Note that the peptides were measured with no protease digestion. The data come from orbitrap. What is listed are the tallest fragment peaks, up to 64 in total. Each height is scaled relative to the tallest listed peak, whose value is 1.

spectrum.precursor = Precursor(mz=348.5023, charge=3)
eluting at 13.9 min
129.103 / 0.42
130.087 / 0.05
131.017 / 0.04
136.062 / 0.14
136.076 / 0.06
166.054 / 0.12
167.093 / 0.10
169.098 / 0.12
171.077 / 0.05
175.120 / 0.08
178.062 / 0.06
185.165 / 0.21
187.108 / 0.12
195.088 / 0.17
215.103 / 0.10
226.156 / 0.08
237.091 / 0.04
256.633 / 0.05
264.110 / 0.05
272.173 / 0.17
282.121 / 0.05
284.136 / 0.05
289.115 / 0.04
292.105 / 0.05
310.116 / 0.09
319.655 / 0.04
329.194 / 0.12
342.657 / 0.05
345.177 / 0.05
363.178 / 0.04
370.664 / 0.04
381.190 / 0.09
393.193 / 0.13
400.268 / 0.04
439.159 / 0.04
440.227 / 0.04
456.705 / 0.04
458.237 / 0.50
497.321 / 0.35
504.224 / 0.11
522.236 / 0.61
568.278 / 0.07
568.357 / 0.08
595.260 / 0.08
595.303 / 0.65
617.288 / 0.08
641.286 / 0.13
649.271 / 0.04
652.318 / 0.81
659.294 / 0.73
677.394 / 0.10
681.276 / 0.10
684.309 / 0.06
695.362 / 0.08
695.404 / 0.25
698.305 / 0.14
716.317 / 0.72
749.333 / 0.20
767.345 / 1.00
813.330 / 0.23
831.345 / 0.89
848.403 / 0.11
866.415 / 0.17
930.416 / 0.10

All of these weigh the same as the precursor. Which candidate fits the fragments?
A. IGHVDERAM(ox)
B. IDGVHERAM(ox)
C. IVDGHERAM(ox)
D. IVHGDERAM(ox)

C

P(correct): 99%
Labelled peaks: 166.05 (y1) | 237.09 (y2) | 393.19 (y3) | 522.24 (y4) | 659.29 (y5) | 716.32 (y6) | 831.35 (y7) | 930.42 (y8) | 329.19 (y3-CH4SO) | 458.24 (y4-CH4SO) | 504.22 (y4-H2O) | 641.29 (y5-H2O) | 652.32 (y6-CH4SO) | 698.31 (y6-H2O) | 767.35 (y7-CH4SO) | 813.33 (y7-H2O) | 866.42 (y8-CH4SO) | 456.71 (y8-H2O++) | 185.17 (a2) | 310.12 (DGH internal) | 439.16 (DGHE internal)